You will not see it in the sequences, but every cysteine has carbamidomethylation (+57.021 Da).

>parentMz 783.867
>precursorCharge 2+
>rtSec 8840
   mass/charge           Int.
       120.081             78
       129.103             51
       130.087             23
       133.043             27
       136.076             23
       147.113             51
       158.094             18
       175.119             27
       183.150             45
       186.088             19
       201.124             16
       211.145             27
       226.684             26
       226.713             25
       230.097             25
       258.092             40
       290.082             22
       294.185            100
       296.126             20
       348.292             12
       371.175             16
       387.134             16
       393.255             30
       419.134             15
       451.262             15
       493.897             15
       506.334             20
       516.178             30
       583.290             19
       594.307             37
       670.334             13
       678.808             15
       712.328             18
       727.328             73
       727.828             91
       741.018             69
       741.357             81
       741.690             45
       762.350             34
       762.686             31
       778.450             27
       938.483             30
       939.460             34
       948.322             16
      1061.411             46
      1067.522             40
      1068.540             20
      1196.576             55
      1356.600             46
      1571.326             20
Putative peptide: LPCEECSGQLVFK
Estimated confidence: almost certain, 99%
Mods: only the fixed ones; Chemical formula: C67H107N17O22S2; Monoisotopic mass: 1565.7218 Da; Matched intensity: 63%; Source protein: Poly [ADP-ribose] polymerase 1 (PARP1, P09874); Position in protein: 293-305; Organism: Homo sapiens; Termini: one end was not made by the enzyme; Residues the ladder does not order: S7-Q9
Fragment ions: {"immonium F": 120.08, "y1-18": 129.10, "y1-17": 130.09, "immonium C(cam)": 133.04, "y1": 147.11, "int GQ-28": 158.09, "a2": 183.15, "int GQ": 186.09, "b2": 211.15, "int PC-28": 230.10, "int PC": 258.09, "int CE": 290.08, "y2": 294.19, "b3": 371.18, "int PCE": 387.13, "y3": 393.26, "y4": 506.33, "int PCEE": 516.18, "y11^2": 678.81, "y12^2": 727.33, "y12^2 iso1": 727.83, "y7": 778.45, "y8": 938.48, "b9": 1061.41, "y9": 1067.52, "y10": 1196.58, "y11": 1356.60}

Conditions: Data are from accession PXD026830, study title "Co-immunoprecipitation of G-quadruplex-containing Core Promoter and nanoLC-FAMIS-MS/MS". Organism of origin: Homo sapiens. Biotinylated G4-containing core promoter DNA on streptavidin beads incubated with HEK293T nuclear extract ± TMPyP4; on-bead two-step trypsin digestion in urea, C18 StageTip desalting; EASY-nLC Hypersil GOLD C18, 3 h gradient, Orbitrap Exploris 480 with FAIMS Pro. Conditions of this sample: strain: HEK293T; material: nuclear extract; extract: pull-down with biotinylated G4-containing core promoter DNA; treatment: TMPyP4; dose: 20 µM. Protease for the digest: trypsin. Acquired on Orbitrap Exploris 480 with HCD.